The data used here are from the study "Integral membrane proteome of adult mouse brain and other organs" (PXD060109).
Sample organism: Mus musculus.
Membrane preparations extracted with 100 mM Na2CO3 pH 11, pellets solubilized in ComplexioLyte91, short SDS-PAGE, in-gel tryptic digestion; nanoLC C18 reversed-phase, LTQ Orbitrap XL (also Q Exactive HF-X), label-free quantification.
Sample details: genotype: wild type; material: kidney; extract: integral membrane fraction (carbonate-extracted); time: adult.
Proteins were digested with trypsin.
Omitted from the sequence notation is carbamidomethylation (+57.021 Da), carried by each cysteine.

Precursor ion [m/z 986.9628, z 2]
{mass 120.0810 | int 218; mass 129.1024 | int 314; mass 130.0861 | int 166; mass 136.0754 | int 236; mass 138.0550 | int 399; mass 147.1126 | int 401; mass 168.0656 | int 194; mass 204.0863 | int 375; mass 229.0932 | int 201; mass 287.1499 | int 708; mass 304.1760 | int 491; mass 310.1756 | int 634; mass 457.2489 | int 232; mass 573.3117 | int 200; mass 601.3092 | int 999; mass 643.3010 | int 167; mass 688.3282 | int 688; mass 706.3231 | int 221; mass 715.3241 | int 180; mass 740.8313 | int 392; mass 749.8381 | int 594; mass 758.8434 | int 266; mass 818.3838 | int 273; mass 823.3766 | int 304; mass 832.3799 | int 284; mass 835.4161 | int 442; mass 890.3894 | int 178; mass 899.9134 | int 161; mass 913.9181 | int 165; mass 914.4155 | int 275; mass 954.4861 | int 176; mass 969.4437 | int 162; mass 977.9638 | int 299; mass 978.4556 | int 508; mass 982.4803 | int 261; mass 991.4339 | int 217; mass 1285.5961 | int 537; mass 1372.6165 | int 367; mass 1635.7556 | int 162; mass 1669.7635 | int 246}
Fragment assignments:
147.1126 y1 +K
310.1756 y2 +Y
457.2489 y3 +F
688.3282 y6 +GSS
890.3894 y8 +SD
991.4339 y9 +T
1372.6165 y12 +PHF
1669.7635 y15 +PAE
304.1760 b2 +FR
601.3092 b5 +PAE
835.4161 b7 +PH
982.4803 b8 +F
1285.5961 b11 +TSD
643.3010 b11^2
715.3241 b13^2 +GS
758.8434 b14^2 +S
832.3799 b15^2 +F
913.9181 b16^2 +Y
129.1024 y1-H2O
130.0861 y1-NH3
287.1499 b2-NH3
706.3231 b13-H2O^2
749.8381 b14-H2O^2
823.3766 b15-H2O^2
573.3117 a5
977.9638 parent-H2O^2
978.4556 parent-NH3^2
120.0810 immonium F
136.0754 immonium Y
914.4155 b16^2+i
Best match: FRPAEPHFTSDGSSFYK (confident, 99%)
Modifications: none
Theoretical neutral mass: 1971.9115 Da
Precursor error: -0.2 ppm
Share of listed intensity explained: 81%
From protein: Dipeptidyl peptidase 4 (Dpp4, P28843)
Protein positions: 351-367
Organism: Mus musculus
Observed mass: 1971.911 Da
Order not shown by the fragments: F1-R2, P3-E5, P6-H7, S10-D11, G12-S13